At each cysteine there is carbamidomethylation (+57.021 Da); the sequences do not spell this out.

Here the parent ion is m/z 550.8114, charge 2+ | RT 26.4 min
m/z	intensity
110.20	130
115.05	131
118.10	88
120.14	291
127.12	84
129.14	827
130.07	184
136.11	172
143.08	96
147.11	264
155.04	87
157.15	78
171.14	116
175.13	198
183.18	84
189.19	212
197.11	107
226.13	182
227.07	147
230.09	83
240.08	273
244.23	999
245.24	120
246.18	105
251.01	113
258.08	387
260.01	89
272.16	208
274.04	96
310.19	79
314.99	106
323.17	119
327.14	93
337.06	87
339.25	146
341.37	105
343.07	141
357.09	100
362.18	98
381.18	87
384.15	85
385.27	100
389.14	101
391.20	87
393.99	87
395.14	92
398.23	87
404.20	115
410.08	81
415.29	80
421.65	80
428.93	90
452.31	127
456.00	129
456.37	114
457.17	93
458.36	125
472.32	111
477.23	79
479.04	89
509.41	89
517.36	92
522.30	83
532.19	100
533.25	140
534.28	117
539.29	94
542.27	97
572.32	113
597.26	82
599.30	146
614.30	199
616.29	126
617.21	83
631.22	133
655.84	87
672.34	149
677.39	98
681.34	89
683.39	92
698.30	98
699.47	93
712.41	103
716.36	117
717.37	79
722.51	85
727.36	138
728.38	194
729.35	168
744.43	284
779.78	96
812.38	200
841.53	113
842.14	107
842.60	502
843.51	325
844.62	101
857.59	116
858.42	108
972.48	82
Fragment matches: 244.23: y2; 129.14: y1-18; 744.43: b6; 147.11: y1; 272.16: b2-17; 812.38: y7; 614.30: b5-17; 226.13: y2-18; 339.25: y3-18; 727.36: b6-17; 631.22: b5; 857.59: b7; 357.09: y3; 385.27: b3-17; 517.36: b4; 384.15: b3-18; 972.48: y8
Best candidate: KCIDNLLPK (confidence 0.99)
PTMs: only the fixed ones; Theoretical neutral mass: 1099.6060 Da; Mass error: +2.1 ppm; Intensity explained: 29%; Bonds covered: 7 of 8; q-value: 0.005; Measured neutral mass: 1099.608 Da; Order taken from the database: I3-D4

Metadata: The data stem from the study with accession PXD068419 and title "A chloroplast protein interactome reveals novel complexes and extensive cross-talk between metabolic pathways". Source species: Chlamydomonas reinhardtii. Affinity purification-mass spectrometry of Venus-3xFLAG-tagged chloroplast proteins in Chlamydomonas reinhardtii was used to map chloroplast protein-protein interactions. Each tagged bait line was purified twice from independently grown cultures, and co-purifying proteins were identified by LC-MS/MS. Enzyme used for proteolysis: trypsin. MS instrument: Orbitrap Fusion Lumos. Fragments were measured at unit resolution, so match them within 0.5 m/z.